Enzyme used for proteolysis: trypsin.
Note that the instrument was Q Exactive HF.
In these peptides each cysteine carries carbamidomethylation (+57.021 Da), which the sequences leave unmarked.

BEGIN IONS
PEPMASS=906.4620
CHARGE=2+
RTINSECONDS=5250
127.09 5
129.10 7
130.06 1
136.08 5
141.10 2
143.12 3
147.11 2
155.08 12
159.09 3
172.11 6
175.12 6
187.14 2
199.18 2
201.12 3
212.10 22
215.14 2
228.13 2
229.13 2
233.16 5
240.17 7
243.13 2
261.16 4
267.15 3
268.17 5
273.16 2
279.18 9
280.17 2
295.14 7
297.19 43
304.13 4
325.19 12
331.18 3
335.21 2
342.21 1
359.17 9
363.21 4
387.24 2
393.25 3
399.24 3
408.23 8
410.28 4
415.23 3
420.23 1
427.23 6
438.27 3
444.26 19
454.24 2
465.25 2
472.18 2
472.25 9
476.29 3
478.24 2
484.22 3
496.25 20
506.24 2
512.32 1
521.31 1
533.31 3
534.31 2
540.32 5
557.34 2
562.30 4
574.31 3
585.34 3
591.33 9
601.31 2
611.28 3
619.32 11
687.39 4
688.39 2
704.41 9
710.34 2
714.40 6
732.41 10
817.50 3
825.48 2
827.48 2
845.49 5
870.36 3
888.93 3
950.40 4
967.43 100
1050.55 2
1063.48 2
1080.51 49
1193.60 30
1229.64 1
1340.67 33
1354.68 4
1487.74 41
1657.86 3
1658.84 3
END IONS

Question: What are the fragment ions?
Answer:
  175.12 y(1)
  496.25 y(4)
  611.28 y(5)
  967.43 y(8)
  484.22 y(8) 2+
  1080.51 y(9)
  1193.60 y(10)
  1340.67 y(11)
  1487.74 y(12)
  155.08 b(2)
  212.10 b(3)
  325.19 b(4)
  472.25 b(5)
  619.32 b(6)
  732.41 b(7)
  845.49 b(8)
  229.13 y(2)-NH3
  478.24 y(4)-H2O
  950.40 y(8)-NH3
  1063.48 y(9)-NH3
  454.24 b(5)-H2O
  601.31 b(6)-H2O
  714.40 b(7)-H2O
  827.48 b(8)-H2O
  127.09 a(2)
  297.19 a(4)
  444.26 a(5)
  591.33 a(6)
  704.41 a(7)
  817.50 a(8)
  233.16 IF-CO internal
  261.16 IF internal
  267.15 FF-CO internal
  268.17 PGI internal
  295.14 FF internal
  408.23 IFF internal
  415.23 PGIF internal
  465.25 GIFF internal
  472.18 PCVD internal
  521.31 IFFI internal
  562.30 PGIFF internal
  136.08 imm(Y)

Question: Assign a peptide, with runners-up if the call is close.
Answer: GPGIFFILPCVDSYAR, near certain

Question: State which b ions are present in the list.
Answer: b2, b3, b4, b5, b6, b7 and b8.